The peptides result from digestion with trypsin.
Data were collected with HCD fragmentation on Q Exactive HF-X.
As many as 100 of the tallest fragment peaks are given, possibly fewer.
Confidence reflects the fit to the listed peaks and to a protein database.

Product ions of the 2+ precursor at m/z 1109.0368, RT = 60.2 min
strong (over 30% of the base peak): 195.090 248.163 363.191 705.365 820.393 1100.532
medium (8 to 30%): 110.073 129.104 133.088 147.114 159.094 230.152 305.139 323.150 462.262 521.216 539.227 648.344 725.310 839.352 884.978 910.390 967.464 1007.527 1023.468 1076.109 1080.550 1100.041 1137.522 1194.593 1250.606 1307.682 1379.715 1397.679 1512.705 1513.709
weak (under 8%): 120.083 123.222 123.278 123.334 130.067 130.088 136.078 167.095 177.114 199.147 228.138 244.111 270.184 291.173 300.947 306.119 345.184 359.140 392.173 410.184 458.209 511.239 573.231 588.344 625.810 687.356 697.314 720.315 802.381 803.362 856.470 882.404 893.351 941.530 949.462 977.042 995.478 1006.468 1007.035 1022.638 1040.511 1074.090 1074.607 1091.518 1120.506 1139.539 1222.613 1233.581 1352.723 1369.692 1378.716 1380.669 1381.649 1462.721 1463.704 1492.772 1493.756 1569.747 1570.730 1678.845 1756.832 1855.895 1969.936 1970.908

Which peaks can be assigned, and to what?
y2 at 248.163; y6 at 705.365; y7 at 820.393; y3 at 363.191; b2 at 195.090; precursor-NH3++ at 1100.532; y8 at 967.464; b9 at 1023.468; immonium H at 110.073; b5 at 539.227; b12 at 1397.679; y4 at 462.262; b11 at 1250.606; y10 at 1194.593; b13 M+1 at 1513.709; b8 at 910.390; b13 at 1512.705; b10 at 1137.522; b6 at 725.310; y1-H2O at 129.104; b7 at 839.352; immonium W at 159.094; y1 at 147.114; b3 at 323.150; b3-H2O at 305.139; y2-H2O at 230.152; y9 at 1080.550; y5 at 648.344; y11 at 1307.682; b5-H2O at 521.216; y12 M+1 at 1379.715; y1-NH3 at 130.088; b4 at 410.184; y12 at 1378.716; y13 at 1492.772; immonium F at 120.083; internal-N[+0.9840]GW at 359.140; y7-H2O at 802.381; a9 at 995.478; a6 at 697.314; y14 at 1678.845; internal-N[+0.9840]GWV at 458.209; b11-NH3 at 1233.581; y7-NH3 at 803.362; y3-H2O at 345.184; b4-H2O at 392.173; a11 at 1222.613; y8-H2O at 949.462; y6-H2O at 687.356; internal-LN at 228.138; b11++ at 625.810; internal-GW at 244.111; y18++ at 1040.511; a2 at 167.095

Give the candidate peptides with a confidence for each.
HGQSEWNALNLFN[+0.9840]GWVDTK
Estimated confidence: high, 99%

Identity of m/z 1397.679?
m/z: 1397.679 | Ion: b12 | Description: the first 12 residues (HGQSEWNALNLF), charge 1+

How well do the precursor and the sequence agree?
m/z (calc) = 1109.0216; error = +13.7 ppm.

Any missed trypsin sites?
It has none.

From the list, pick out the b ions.
b2, b3, b4, b5, b6, b7, b8, b9, b10, b11, b12 and b13.